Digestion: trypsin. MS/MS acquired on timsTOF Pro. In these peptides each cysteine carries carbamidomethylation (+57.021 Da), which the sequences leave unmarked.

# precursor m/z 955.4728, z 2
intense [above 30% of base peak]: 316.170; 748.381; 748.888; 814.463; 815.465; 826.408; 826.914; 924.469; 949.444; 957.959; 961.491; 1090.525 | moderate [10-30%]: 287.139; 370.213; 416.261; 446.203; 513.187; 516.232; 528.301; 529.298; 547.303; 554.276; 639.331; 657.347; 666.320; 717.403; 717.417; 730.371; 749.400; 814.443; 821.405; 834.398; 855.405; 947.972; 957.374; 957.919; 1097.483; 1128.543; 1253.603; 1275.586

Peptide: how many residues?
A total of 16 residues.

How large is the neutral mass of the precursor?
First m/z − 1.00728, then × 2: 1908.931 Da.

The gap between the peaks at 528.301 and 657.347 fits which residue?
A residue mass of 129.043, that of glutamate (E), matches the observed gap of 129.046.

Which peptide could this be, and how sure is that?
EITLAEYEM(ox)PGLMQLR, 99%

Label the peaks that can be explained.
y3 416.261
b5 528.301
y4 547.303
b6-H2O 639.331
b6 657.347
y6 717.403
y7 814.463
y14++ 834.398
b8 949.444
y8 961.491
y9 1090.525
y10 1253.603

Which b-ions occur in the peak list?
b5, b6 and b8.